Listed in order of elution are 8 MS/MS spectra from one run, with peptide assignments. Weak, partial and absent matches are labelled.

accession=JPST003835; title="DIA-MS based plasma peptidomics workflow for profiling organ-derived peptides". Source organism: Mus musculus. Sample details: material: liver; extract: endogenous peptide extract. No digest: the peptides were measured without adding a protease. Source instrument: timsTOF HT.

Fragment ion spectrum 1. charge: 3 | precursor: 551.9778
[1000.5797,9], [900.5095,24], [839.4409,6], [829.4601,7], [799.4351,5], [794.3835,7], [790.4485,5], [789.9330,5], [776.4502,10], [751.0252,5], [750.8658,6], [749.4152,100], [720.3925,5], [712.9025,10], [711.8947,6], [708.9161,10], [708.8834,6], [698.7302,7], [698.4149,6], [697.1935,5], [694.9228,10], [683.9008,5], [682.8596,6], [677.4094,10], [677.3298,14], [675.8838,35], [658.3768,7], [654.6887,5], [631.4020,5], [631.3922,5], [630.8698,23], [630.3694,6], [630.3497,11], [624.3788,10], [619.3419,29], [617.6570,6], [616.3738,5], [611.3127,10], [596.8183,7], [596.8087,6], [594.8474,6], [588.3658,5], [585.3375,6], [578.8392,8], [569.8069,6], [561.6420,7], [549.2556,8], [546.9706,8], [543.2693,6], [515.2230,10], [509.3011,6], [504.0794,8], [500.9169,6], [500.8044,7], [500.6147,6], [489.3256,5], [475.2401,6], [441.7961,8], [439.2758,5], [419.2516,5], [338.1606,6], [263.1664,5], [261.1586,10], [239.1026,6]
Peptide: GVFIVAAKRTPFGAYG (highly likely, 90%)
Residues the ladder does not order: G1-V2, A6-A14
Annotation:
[1000.5797,9] <unknown>, [900.5095,24] <unknown>, [839.4409,6] <unknown>, [829.4601,7] <unknown>, [799.4351,5] <unknown>, [794.3835,7] <unknown>, [790.4485,5] <y15-NH3^2>, [789.9330,5] <b15^2>, [776.4502,10] <unknown>, [751.0252,5] <unknown>, [750.8658,6] <unknown>, [749.4152,100] <y14^2>, [720.3925,5] <unknown>, [712.9025,10] <unknown>, [711.8947,6] <unknown>, [708.9161,10] <unknown>, [708.8834,6] <unknown>, [698.7302,7] <unknown>, [698.4149,6] <unknown>, [697.1935,5] <unknown>, [694.9228,10] <unknown>, [683.9008,5] <unknown>, [682.8596,6] <unknown>, [677.4094,10] <unknown>, [677.3298,14] <unknown>, [675.8838,35] <y13^2>, [658.3768,7] <unknown>, [654.6887,5] <unknown>, [631.4020,5] <unknown>, [631.3922,5] <unknown>, [630.8698,23] <unknown>, [630.3694,6] <unknown>, [630.3497,11] <unknown>, [624.3788,10] <unknown>, [619.3419,29] <y12^2>, [617.6570,6] <unknown>, [616.3738,5] <unknown>, [611.3127,10] <unknown>, [596.8183,7] <unknown>, [596.8087,6] <unknown>, [594.8474,6] <unknown>, [588.3658,5] <unknown>, [585.3375,6] <unknown>, [578.8392,8] <unknown>, [569.8069,6] <y11^2>, [561.6420,7] <unknown>, [549.2556,8] <unknown>, [546.9706,8] <unknown>, [543.2693,6] <unknown>, [515.2230,10] <unknown>, [509.3011,6] <unknown>, [504.0794,8] <unknown>, [500.9169,6] <unknown>, [500.8044,7] <unknown>, [500.6147,6] <unknown>, [489.3256,5] <unknown>, [475.2401,6] <unknown>, [441.7961,8] <unknown>, [439.2758,5] <unknown>, [419.2516,5] <unknown>, [338.1606,6] <unknown>, [263.1664,5] <unknown>, [261.1586,10] <unknown>, [239.1026,6] <y2>

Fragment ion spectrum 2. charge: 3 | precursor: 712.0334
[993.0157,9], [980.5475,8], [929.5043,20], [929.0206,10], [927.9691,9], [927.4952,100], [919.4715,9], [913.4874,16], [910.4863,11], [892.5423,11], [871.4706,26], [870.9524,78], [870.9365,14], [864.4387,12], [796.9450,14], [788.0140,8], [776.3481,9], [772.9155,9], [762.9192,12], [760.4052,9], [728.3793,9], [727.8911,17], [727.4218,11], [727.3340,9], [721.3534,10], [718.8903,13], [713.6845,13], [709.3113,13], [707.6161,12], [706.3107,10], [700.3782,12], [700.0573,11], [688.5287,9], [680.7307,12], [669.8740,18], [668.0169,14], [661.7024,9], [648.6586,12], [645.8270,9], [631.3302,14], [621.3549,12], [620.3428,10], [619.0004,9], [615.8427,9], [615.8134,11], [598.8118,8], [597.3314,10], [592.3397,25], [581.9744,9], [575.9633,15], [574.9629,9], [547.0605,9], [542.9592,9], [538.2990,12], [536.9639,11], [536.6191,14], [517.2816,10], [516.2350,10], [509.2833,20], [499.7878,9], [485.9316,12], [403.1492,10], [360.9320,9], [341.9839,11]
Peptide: QRTNPKGTISVGVDATDLFD (highly likely, 90%)
Residues the ladder does not order: Q1-G12, D14-A15, T16-D17, F19-D20
Annotation:
[993.0157,9] <unknown>, [980.5475,8] <unknown>, [929.5043,20] <unknown>, [929.0206,10] <unknown>, [927.9691,9] <unknown>, [927.4952,100] <b18^2>, [919.4715,9] <unknown>, [913.4874,16] <unknown>, [910.4863,11] <unknown>, [892.5423,11] <unknown>, [871.4706,26] <unknown>, [870.9524,78] <b17^2>, [870.9365,14] <unknown>, [864.4387,12] <unknown>, [796.9450,14] <unknown>, [788.0140,8] <unknown>, [776.3481,9] <unknown>, [772.9155,9] <unknown>, [762.9192,12] <b15^2>, [760.4052,9] <unknown>, [728.3793,9] <unknown>, [727.8911,17] <unknown>, [727.4218,11] <unknown>, [727.3340,9] <unknown>, [721.3534,10] <unknown>, [718.8903,13] <b14-NH3^2>, [713.6845,13] <unknown>, [709.3113,13] <unknown>, [707.6161,12] <unknown>, [706.3107,10] <unknown>, [700.3782,12] <unknown>, [700.0573,11] <unknown>, [688.5287,9] <unknown>, [680.7307,12] <unknown>, [669.8740,18] <b13^2>, [668.0169,14] <unknown>, [661.7024,9] <unknown>, [648.6586,12] <unknown>, [645.8270,9] <unknown>, [631.3302,14] <unknown>, [621.3549,12] <unknown>, [620.3428,10] <b12^2>, [619.0004,9] <unknown>, [615.8427,9] <unknown>, [615.8134,11] <unknown>, [598.8118,8] <unknown>, [597.3314,10] <unknown>, [592.3397,25] <unknown>, [581.9744,9] <unknown>, [575.9633,15] <unknown>, [574.9629,9] <unknown>, [547.0605,9] <unknown>, [542.9592,9] <unknown>, [538.2990,12] <unknown>, [536.9639,11] <unknown>, [536.6191,14] <unknown>, [517.2816,10] <unknown>, [516.2350,10] <unknown>, [509.2833,20] <unknown>, [499.7878,9] <unknown>, [485.9316,12] <unknown>, [403.1492,10] <int. DATD>, [360.9320,9] <unknown>, [341.9839,11] <unknown>

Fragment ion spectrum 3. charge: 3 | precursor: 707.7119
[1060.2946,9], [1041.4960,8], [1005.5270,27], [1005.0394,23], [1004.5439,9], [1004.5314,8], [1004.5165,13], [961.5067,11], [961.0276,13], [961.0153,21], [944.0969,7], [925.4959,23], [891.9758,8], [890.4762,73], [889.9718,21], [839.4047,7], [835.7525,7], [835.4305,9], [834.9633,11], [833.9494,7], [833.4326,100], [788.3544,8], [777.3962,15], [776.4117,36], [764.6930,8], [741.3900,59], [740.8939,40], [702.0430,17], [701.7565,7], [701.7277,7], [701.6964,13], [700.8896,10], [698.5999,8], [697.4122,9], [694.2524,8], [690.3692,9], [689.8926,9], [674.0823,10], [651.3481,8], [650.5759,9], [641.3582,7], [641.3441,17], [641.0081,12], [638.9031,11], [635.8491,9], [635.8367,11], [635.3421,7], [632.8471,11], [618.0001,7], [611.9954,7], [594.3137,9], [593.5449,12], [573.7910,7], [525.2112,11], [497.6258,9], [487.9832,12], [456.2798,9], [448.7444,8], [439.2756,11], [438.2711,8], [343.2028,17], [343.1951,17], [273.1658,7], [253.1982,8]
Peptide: LSAALNAPIQRTDFGIFRM (highly likely, 90%)
Residues the ladder does not order: P8-I16, F17-M19
Annotation:
[1060.2946,9] <unknown>, [1041.4960,8] <unknown>, [1005.5270,27] <unknown>, [1005.0394,23] <unknown>, [1004.5439,9] <unknown>, [1004.5314,8] <y18^2>, [1004.5165,13] <unknown>, [961.5067,11] <unknown>, [961.0276,13] <unknown>, [961.0153,21] <y17^2>, [944.0969,7] <unknown>, [925.4959,23] <y16^2>, [891.9758,8] <unknown>, [890.4762,73] <unknown>, [889.9718,21] <y15^2>, [839.4047,7] <unknown>, [835.7525,7] <unknown>, [835.4305,9] <unknown>, [834.9633,11] <b16^2>, [833.9494,7] <unknown>, [833.4326,100] <y14^2>, [788.3544,8] <unknown>, [777.3962,15] <unknown>, [776.4117,36] <y13^2>, [764.6930,8] <unknown>, [741.3900,59] <b14-NH3^2>, [740.8939,40] <y12^2>, [702.0430,17] <parent-NH3^3>, [701.7565,7] <unknown>, [701.7277,7] <unknown>, [701.6964,13] <unknown>, [700.8896,10] <unknown>, [698.5999,8] <unknown>, [697.4122,9] <unknown>, [694.2524,8] <unknown>, [690.3692,9] <unknown>, [689.8926,9] <unknown>, [674.0823,10] <unknown>, [651.3481,8] <unknown>, [650.5759,9] <unknown>, [641.3582,7] <b7>, [641.3441,17] <y17^3 iso1>, [641.0081,12] <y17^3>, [638.9031,11] <unknown>, [635.8491,9] <unknown>, [635.8367,11] <unknown>, [635.3421,7] <unknown>, [632.8471,11] <unknown>, [618.0001,7] <unknown>, [611.9954,7] <unknown>, [594.3137,9] <unknown>, [593.5449,12] <unknown>, [573.7910,7] <unknown>, [525.2112,11] <unknown>, [497.6258,9] <unknown>, [487.9832,12] <unknown>, [456.2798,9] <b5>, [448.7444,8] <unknown>, [439.2756,11] <unknown>, [438.2711,8] <b5-H2O>, [343.2028,17] <unknown>, [343.1951,17] <b4>, [273.1658,7] <unknown>, [253.1982,8] <unknown>

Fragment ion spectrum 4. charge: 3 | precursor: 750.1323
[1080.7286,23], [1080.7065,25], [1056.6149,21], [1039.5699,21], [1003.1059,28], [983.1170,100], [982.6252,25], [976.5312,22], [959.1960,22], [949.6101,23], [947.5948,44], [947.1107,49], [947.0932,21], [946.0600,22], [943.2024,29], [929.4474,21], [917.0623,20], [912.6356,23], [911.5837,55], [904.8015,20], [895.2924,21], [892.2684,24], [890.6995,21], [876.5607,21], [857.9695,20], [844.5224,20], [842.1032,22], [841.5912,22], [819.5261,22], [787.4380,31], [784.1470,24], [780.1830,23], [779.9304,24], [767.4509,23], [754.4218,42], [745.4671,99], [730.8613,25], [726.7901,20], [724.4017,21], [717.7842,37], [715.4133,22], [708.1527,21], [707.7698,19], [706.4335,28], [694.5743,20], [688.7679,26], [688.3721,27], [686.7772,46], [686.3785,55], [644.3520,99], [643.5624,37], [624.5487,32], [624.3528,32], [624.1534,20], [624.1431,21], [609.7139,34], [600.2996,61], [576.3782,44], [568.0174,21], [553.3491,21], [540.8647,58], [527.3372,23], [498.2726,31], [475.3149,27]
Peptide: AGGVAAAISKTAVAPIERVKLLL (highly likely, 90%)
Residues the ladder does not order: A1-V4, S9-V13, P15-E17, R18-K20
Annotation:
[1080.7286,23] <unknown>, [1080.7065,25] <y9>, [1056.6149,21] <unknown>, [1039.5699,21] <unknown>, [1003.1059,28] <unknown>, [983.1170,100] <unknown>, [982.6252,25] <y19^2>, [976.5312,22] <unknown>, [959.1960,22] <unknown>, [949.6101,23] <unknown>, [947.5948,44] <y18^2 iso1>, [947.1107,49] <unknown>, [947.0932,21] <y18^2>, [946.0600,22] <b20^2>, [943.2024,29] <unknown>, [929.4474,21] <unknown>, [917.0623,20] <unknown>, [912.6356,23] <unknown>, [911.5837,55] <y17^2>, [904.8015,20] <unknown>, [895.2924,21] <unknown>, [892.2684,24] <unknown>, [890.6995,21] <unknown>, [876.5607,21] <unknown>, [857.9695,20] <unknown>, [844.5224,20] <unknown>, [842.1032,22] <unknown>, [841.5912,22] <unknown>, [819.5261,22] <y15^2>, [787.4380,31] <unknown>, [784.1470,24] <unknown>, [780.1830,23] <unknown>, [779.9304,24] <unknown>, [767.4509,23] <unknown>, [754.4218,42] <b17^2>, [745.4671,99] <unknown>, [730.8613,25] <unknown>, [726.7901,20] <unknown>, [724.4017,21] <unknown>, [717.7842,37] <unknown>, [715.4133,22] <unknown>, [708.1527,21] <unknown>, [707.7698,19] <unknown>, [706.4335,28] <unknown>, [694.5743,20] <unknown>, [688.7679,26] <unknown>, [688.3721,27] <unknown>, [686.7772,46] <unknown>, [686.3785,55] <unknown>, [644.3520,99] <unknown>, [643.5624,37] <unknown>, [624.5487,32] <unknown>, [624.3528,32] <b15-H2O^2>, [624.1534,20] <unknown>, [624.1431,21] <unknown>, [609.7139,34] <unknown>, [600.2996,61] <unknown>, [576.3782,44] <y10^2>, [568.0174,21] <unknown>, [553.3491,21] <unknown>, [540.8647,58] <y9^2>, [527.3372,23] <unknown>, [498.2726,31] <b7>, [475.3149,27] <unknown>

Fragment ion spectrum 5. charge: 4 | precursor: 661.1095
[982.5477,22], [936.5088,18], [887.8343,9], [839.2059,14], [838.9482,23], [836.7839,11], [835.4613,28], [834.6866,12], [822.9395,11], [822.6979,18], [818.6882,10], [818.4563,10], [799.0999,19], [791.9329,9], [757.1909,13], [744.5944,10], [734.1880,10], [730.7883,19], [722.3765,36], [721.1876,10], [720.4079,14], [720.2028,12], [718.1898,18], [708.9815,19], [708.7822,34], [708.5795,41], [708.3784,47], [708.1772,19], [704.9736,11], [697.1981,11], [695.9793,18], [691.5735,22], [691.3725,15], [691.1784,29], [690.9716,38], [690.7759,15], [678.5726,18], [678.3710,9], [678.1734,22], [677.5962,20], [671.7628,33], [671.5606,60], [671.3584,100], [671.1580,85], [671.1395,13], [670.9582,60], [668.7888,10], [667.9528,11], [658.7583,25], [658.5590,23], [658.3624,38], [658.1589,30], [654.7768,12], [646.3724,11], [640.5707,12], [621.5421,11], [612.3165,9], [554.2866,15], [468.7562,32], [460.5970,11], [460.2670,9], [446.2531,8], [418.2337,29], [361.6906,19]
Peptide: HKDMPLIFIGGVPRSGTTLMRAML (about even, 60%)
Annotation:
[982.5477,22] <unknown>, [936.5088,18] <y8>, [887.8343,9] <unknown>, [839.2059,14] <unknown>, [838.9482,23] <unknown>, [836.7839,11] <unknown>, [835.4613,28] <b7>, [834.6866,12] <unknown>, [822.9395,11] <unknown>, [822.6979,18] <unknown>, [818.6882,10] <unknown>, [818.4563,10] <unknown>, [799.0999,19] <unknown>, [791.9329,9] <unknown>, [757.1909,13] <unknown>, [744.5944,10] <unknown>, [734.1880,10] <unknown>, [730.7883,19] <unknown>, [722.3765,36] <b6>, [721.1876,10] <unknown>, [720.4079,14] <unknown>, [720.2028,12] <unknown>, [718.1898,18] <unknown>, [708.9815,19] <unknown>, [708.7822,34] <unknown>, [708.5795,41] <unknown>, [708.3784,47] <y13-NH3^2>, [708.1772,19] <unknown>, [704.9736,11] <unknown>, [697.1981,11] <unknown>, [695.9793,18] <unknown>, [691.5735,22] <unknown>, [691.3725,15] <unknown>, [691.1784,29] <unknown>, [690.9716,38] <unknown>, [690.7759,15] <unknown>, [678.5726,18] <unknown>, [678.3710,9] <unknown>, [678.1734,22] <unknown>, [677.5962,20] <unknown>, [671.7628,33] <unknown>, [671.5606,60] <unknown>, [671.3584,100] <unknown>, [671.1580,85] <unknown>, [671.1395,13] <unknown>, [670.9582,60] <unknown>, [668.7888,10] <unknown>, [667.9528,11] <unknown>, [658.7583,25] <unknown>, [658.5590,23] <unknown>, [658.3624,38] <y12-H2O^2>, [658.1589,30] <unknown>, [654.7768,12] <unknown>, [646.3724,11] <unknown>, [640.5707,12] <unknown>, [621.5421,11] <unknown>, [612.3165,9] <unknown>, [554.2866,15] <unknown>, [468.7562,32] <y8^2>, [460.5970,11] <unknown>, [460.2670,9] <unknown>, [446.2531,8] <unknown>, [418.2337,29] <b7^2>, [361.6906,19] <b6^2>

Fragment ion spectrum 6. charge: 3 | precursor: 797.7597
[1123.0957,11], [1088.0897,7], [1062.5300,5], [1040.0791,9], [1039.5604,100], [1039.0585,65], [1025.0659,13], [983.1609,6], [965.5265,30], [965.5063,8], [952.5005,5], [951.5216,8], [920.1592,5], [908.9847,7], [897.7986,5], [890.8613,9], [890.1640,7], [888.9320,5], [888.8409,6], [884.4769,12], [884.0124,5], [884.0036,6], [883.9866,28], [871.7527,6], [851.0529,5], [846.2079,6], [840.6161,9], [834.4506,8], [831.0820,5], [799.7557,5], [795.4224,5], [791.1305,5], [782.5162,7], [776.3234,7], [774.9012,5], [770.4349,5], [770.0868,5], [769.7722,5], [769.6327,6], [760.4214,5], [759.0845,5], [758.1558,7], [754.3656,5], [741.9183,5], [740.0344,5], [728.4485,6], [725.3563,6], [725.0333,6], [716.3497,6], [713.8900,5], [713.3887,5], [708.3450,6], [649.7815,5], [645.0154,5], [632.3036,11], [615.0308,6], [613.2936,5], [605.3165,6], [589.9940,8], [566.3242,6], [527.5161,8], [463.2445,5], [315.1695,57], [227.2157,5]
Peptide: KTDTWPKDVGILALEVYFPAQ (highly likely, 90%)
Residues the ladder does not order: K1-W5, P6-A13, L14-E15, P19-A20
Annotation:
[1123.0957,11] <b20^2>, [1088.0897,7] <unknown>, [1062.5300,5] <unknown>, [1040.0791,9] <unknown>, [1039.5604,100] <b18^2 iso1>, [1039.0585,65] <b18^2>, [1025.0659,13] <unknown>, [983.1609,6] <unknown>, [965.5265,30] <b17^2>, [965.5063,8] <unknown>, [952.5005,5] <unknown>, [951.5216,8] <unknown>, [920.1592,5] <unknown>, [908.9847,7] <unknown>, [897.7986,5] <unknown>, [890.8613,9] <unknown>, [890.1640,7] <unknown>, [888.9320,5] <unknown>, [888.8409,6] <unknown>, [884.4769,12] <unknown>, [884.0124,5] <unknown>, [884.0036,6] <unknown>, [883.9866,28] <b16^2>, [871.7527,6] <unknown>, [851.0529,5] <unknown>, [846.2079,6] <unknown>, [840.6161,9] <unknown>, [834.4506,8] <b15^2>, [831.0820,5] <unknown>, [799.7557,5] <unknown>, [795.4224,5] <unknown>, [791.1305,5] <unknown>, [782.5162,7] <unknown>, [776.3234,7] <unknown>, [774.9012,5] <unknown>, [770.4349,5] <unknown>, [770.0868,5] <unknown>, [769.7722,5] <unknown>, [769.6327,6] <unknown>, [760.4214,5] <unknown>, [759.0845,5] <unknown>, [758.1558,7] <unknown>, [754.3656,5] <unknown>, [741.9183,5] <unknown>, [740.0344,5] <unknown>, [728.4485,6] <unknown>, [725.3563,6] <unknown>, [725.0333,6] <unknown>, [716.3497,6] <unknown>, [713.8900,5] <b13^2 iso1>, [713.3887,5] <b13^2>, [708.3450,6] <unknown>, [649.7815,5] <unknown>, [645.0154,5] <unknown>, [632.3036,11] <b5>, [615.0308,6] <unknown>, [613.2936,5] <unknown>, [605.3165,6] <unknown>, [589.9940,8] <unknown>, [566.3242,6] <unknown>, [527.5161,8] <unknown>, [463.2445,5] <unknown>, [315.1695,57] <y3>, [227.2157,5] <unknown>

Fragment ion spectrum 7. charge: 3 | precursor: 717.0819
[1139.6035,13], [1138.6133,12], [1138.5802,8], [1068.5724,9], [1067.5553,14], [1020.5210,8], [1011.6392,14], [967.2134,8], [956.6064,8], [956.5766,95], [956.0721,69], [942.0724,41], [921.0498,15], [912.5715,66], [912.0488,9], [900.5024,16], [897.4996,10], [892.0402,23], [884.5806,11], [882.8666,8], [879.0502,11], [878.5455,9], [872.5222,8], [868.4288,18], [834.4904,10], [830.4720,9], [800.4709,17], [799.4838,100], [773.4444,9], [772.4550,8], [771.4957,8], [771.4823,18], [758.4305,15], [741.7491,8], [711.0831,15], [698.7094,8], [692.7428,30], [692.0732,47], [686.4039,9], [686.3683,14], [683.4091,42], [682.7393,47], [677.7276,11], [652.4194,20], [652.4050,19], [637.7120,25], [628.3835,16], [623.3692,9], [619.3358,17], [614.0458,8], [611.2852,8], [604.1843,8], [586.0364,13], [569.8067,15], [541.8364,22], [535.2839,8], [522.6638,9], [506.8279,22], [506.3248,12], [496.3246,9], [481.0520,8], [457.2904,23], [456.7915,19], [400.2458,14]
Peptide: [Acetyl]-ALLRGVFIVAAKRTPFGAYG (almost certain, 99%)
Residues the ladder does not order: A1-R4, G5-V6, A11-K12, R13-T14, P15-F16, G17-A18, Y19-G20
Annotation:
[1139.6035,13] <unknown>, [1138.6133,12] <y11>, [1138.5802,8] <unknown>, [1068.5724,9] <unknown>, [1067.5553,14] <y10>, [1020.5210,8] <unknown>, [1011.6392,14] <b9>, [967.2134,8] <unknown>, [956.6064,8] <unknown>, [956.5766,95] <b18^2 iso1>, [956.0721,69] <b18^2>, [942.0724,41] <unknown>, [921.0498,15] <unknown>, [912.5715,66] <b8>, [912.0488,9] <b17-NH3^2>, [900.5024,16] <unknown>, [897.4996,10] <unknown>, [892.0402,23] <b16^2>, [884.5806,11] <unknown>, [882.8666,8] <unknown>, [879.0502,11] <unknown>, [878.5455,9] <unknown>, [872.5222,8] <unknown>, [868.4288,18] <y8>, [834.4904,10] <unknown>, [830.4720,9] <unknown>, [800.4709,17] <unknown>, [799.4838,100] <b7>, [773.4444,9] <unknown>, [772.4550,8] <unknown>, [771.4957,8] <unknown>, [771.4823,18] <unknown>, [758.4305,15] <unknown>, [741.7491,8] <unknown>, [711.0831,15] <parent-H2O^3>, [698.7094,8] <unknown>, [692.7428,30] <unknown>, [692.0732,47] <unknown>, [686.4039,9] <unknown>, [686.3683,14] <unknown>, [683.4091,42] <unknown>, [682.7393,47] <unknown>, [677.7276,11] <unknown>, [652.4194,20] <b6>, [652.4050,19] <unknown>, [637.7120,25] <unknown>, [628.3835,16] <unknown>, [623.3692,9] <unknown>, [619.3358,17] <y12^2>, [614.0458,8] <unknown>, [611.2852,8] <y6>, [604.1843,8] <unknown>, [586.0364,13] <unknown>, [569.8067,15] <y11^2>, [541.8364,22] <b10^2>, [535.2839,8] <unknown>, [522.6638,9] <unknown>, [506.8279,22] <unknown>, [506.3248,12] <b9^2>, [496.3246,9] <b4>, [481.0520,8] <unknown>, [457.2904,23] <int. AKRT>, [456.7915,19] <b8^2>, [400.2458,14] <b7^2>

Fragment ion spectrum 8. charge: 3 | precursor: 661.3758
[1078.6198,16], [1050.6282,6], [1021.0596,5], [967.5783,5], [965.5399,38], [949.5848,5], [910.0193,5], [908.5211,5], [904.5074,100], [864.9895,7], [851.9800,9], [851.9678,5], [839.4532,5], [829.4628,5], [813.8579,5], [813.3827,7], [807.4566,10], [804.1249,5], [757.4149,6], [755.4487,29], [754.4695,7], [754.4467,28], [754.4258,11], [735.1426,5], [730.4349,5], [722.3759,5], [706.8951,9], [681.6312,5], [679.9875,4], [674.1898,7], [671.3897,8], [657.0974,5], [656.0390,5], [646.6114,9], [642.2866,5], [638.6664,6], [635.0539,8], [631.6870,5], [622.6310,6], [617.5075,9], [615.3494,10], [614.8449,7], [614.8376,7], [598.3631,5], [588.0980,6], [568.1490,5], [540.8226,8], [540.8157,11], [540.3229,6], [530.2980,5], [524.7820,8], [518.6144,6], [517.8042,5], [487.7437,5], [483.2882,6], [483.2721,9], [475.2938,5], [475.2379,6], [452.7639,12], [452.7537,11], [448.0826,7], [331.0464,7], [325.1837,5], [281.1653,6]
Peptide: ELRELIPNIPFQMLLR (highly likely, 90%)
Residues the ladder does not order: E1-L5, P7-N8, F11-R16
Annotation:
[1078.6198,16] <b9>, [1050.6282,6] <a9>, [1021.0596,5] <unknown>, [967.5783,5] <unknown>, [965.5399,38] <b8>, [949.5848,5] <unknown>, [910.0193,5] <unknown>, [908.5211,5] <unknown>, [904.5074,100] <y7>, [864.9895,7] <unknown>, [851.9800,9] <unknown>, [851.9678,5] <unknown>, [839.4532,5] <b14-NH3^2>, [829.4628,5] <unknown>, [813.8579,5] <unknown>, [813.3827,7] <unknown>, [807.4566,10] <y6>, [804.1249,5] <unknown>, [757.4149,6] <unknown>, [755.4487,29] <unknown>, [754.4695,7] <unknown>, [754.4467,28] <b6>, [754.4258,11] <unknown>, [735.1426,5] <unknown>, [730.4349,5] <unknown>, [722.3759,5] <unknown>, [706.8951,9] <unknown>, [681.6312,5] <unknown>, [679.9875,4] <unknown>, [674.1898,7] <unknown>, [671.3897,8] <y11^2>, [657.0974,5] <unknown>, [656.0390,5] <unknown>, [646.6114,9] <unknown>, [642.2866,5] <unknown>, [638.6664,6] <unknown>, [635.0539,8] <unknown>, [631.6870,5] <unknown>, [622.6310,6] <unknown>, [617.5075,9] <unknown>, [615.3494,10] <unknown>, [614.8449,7] <y10^2>, [614.8376,7] <unknown>, [598.3631,5] <unknown>, [588.0980,6] <unknown>, [568.1490,5] <unknown>, [540.8226,8] <unknown>, [540.8157,11] <unknown>, [540.3229,6] <unknown>, [530.2980,5] <unknown>, [524.7820,8] <unknown>, [518.6144,6] <unknown>, [517.8042,5] <unknown>, [487.7437,5] <unknown>, [483.2882,6] <unknown>, [483.2721,9] <b8^2>, [475.2938,5] <unknown>, [475.2379,6] <unknown>, [452.7639,12] <unknown>, [452.7537,11] <y7^2>, [448.0826,7] <unknown>, [331.0464,7] <unknown>, [325.1837,5] <int. IPN>, [281.1653,6] <unknown>